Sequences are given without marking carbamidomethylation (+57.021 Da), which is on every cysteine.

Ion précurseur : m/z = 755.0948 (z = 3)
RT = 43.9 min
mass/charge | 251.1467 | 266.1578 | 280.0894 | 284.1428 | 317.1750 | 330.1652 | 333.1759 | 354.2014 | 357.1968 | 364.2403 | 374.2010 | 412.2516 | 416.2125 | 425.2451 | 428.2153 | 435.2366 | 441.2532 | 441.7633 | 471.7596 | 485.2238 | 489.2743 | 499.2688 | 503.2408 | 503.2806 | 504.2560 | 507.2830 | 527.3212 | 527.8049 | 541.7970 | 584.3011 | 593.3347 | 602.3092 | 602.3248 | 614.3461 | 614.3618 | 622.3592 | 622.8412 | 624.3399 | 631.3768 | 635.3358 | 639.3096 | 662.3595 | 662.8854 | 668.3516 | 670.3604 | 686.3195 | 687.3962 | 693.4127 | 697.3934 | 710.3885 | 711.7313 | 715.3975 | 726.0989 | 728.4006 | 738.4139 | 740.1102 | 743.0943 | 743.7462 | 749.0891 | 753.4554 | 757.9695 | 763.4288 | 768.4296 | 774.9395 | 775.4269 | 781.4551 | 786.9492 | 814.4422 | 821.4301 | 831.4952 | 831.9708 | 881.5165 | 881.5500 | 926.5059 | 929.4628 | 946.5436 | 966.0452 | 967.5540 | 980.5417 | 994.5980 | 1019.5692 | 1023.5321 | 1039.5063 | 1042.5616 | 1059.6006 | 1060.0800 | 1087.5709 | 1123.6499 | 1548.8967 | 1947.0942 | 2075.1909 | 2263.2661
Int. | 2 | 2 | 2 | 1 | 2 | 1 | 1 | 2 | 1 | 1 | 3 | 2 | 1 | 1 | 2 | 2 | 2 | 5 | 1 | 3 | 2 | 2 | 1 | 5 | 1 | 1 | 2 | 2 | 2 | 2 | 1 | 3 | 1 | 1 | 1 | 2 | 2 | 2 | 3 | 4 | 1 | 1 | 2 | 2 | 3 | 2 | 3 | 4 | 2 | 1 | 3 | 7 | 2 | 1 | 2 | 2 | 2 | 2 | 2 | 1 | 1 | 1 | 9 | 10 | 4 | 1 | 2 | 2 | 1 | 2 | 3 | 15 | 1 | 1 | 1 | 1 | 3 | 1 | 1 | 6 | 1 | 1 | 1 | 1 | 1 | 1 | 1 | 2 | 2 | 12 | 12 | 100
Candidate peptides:
1. STKGEVLPGATVEIIHKPTGTK	99%
Mods: none | Elemental formula: C100H171N27O32 | Precursor error: +1.9 ppm | Share of listed intensity explained: 63% | Protein: TonB-dependent transporter Oar-like beta-barrel domain-containing protein (Fjoh_3841, A5FD66) | Neutral mass: 2262.263 Da
Marked peaks: y5 = 503.2806, y6 = 631.3768, y7 = 768.4296, y8 = 881.5165, y9 = 994.5980, y10 = 1123.6499, y15 = 1548.8967, y15^2 = 774.9395, y16^2 = 831.4952, y19 = 1947.0942, y20 = 2075.1909, b4 = 374.2010, b5 = 503.2408, b6 = 602.3092, b7 = 715.3975, b9^2 = 435.2366, b13^2 = 635.3358, y6-NH3 = 614.3461, b6-H2O = 584.3011, b7-H2O = 697.3934, b11-H2O = 1023.5321, precursor-H2O^3 = 749.0891, precursor = 2263.2661, internal TVE = 330.1652, internal TKGE = 416.2125

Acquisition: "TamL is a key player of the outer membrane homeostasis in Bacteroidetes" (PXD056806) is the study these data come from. Sample species: Flavobacterium johnsoniae. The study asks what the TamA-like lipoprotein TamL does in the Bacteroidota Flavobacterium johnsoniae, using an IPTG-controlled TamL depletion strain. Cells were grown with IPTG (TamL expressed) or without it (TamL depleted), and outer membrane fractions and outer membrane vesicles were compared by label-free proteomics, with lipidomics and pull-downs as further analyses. Recorded for this sample: medium: CYE medium. Peptides were produced with trypsin as the protease. Mass spectrometer used: timsTOF Pro.